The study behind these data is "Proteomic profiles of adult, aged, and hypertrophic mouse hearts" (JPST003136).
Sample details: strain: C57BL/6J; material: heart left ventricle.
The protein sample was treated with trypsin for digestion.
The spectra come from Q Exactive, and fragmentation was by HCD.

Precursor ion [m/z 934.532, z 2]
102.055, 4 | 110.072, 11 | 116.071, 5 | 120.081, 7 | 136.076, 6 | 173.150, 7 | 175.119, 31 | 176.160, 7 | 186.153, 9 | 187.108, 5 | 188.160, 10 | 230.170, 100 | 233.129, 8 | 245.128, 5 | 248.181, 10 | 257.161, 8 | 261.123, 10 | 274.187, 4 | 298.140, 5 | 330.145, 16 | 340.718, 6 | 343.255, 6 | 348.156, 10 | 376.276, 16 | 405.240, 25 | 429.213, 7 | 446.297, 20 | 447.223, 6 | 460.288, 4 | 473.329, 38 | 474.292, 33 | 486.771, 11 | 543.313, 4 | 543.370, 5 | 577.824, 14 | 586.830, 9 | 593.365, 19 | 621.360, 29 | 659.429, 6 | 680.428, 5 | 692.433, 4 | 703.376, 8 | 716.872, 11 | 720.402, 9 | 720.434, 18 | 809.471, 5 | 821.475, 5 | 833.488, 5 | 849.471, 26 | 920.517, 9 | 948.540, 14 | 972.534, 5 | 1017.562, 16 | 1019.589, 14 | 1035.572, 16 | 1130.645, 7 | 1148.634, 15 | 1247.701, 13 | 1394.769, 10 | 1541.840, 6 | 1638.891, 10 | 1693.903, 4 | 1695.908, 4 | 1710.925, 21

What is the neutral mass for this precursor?
Subtract 1.00728 from the m/z and multiply the result by 2: 1867.049 Da.

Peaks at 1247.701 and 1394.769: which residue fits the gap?
The separation is 147.068, consistent with phenylalanine (F) at residue mass 147.068.

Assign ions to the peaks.
102.055: E immonium; 120.081: F immonium; 136.076: Y immonium; 175.119: y1; 187.108: int VS; 230.170: tag ion; 233.129: int PY-CO; 257.161: y2-NH3; 261.123: int PY; 274.187: y2; 330.145: int PYS-H2O; 348.156: int PYS; 446.297: a2; 447.223: int PYSV; 460.288: y4; 474.292: b2; 593.365: a3; 621.360: b3; 692.433: a4; 703.376: y6-NH3; 720.402: y6; 720.434: b4; 821.475: a5; 833.488: y7; 849.471: b5; 920.517: y8; 948.540: b6; 1017.562: b7-H2O; 1019.589: y9; 1035.572: b7; 1130.645: b8-H2O; 1247.701: y11; 1394.769: y12; 1541.840: y13

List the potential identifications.
1. [TMT6plex]-PFFVEVSLPYSVVR (near certain, 99%)

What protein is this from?
Murinoglobulin-1 (Mug1, P28665), residues 793 to 806; number of other genes with the same peptide: 2.

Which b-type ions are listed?
b2, b3, b4, b5, b6 and b7.

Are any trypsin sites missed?
No missed cleavages.

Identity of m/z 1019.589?
The signal at m/z 1019.589 is annotated y9: the last 9 residues (VSLPYSVVR), charge 1+.